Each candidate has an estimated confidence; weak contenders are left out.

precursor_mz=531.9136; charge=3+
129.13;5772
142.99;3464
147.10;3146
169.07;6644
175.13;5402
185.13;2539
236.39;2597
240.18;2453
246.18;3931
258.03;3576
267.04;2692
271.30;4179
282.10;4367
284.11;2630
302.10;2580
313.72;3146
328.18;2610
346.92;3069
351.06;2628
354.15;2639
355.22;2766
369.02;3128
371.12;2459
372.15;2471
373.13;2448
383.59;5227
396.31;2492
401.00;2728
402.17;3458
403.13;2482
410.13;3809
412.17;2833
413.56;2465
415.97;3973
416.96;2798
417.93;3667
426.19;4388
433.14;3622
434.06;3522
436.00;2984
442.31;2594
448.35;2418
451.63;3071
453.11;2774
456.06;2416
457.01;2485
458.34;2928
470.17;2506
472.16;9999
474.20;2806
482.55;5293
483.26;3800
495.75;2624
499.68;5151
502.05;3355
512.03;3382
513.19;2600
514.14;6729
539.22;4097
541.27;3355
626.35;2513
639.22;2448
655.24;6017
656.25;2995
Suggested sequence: KEPAISSQNS[Phospho]PEAR
Reliability: 98%
Modifications: phosphorylation on S10; Elemental formula: C62H105N20O27P; Calculated mass: 1592.7196 Da; Precursor error: -0.4 ppm; Cleavages seen: 9 of 13; Protein match: Transcription elongation factor A protein 1 (Tcea1, P10711); Location: 91-104; Precursor neutral mass: 1592.719 Da; Order taken from the database: K1-E2, S7-N9, P11-E12
Annotation: 175.13 = y1, 246.18 = y2, 472.16 = y4, 639.22 = y5, 258.03 = b2, 355.22 = b3, 426.19 = b4, 539.22 = b5, 626.35 = b6, 313.72 = b6 2+, 655.24 = y6-H3PO4, 412.17 = b8-H2O 2+, 499.68 = precursor-H3PO4 3+, 656.25 = y6-H3PO4 isotope

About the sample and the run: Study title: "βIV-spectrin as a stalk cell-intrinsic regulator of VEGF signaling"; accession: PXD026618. The material is from Mus musculus. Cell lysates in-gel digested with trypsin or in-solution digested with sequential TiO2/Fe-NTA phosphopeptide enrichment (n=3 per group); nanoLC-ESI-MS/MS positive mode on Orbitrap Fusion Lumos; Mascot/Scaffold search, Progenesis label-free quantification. Mass spectrometer: Orbitrap Fusion Lumos. Low-resolution MS/MS; allow 0.5 m/z on fragment masses.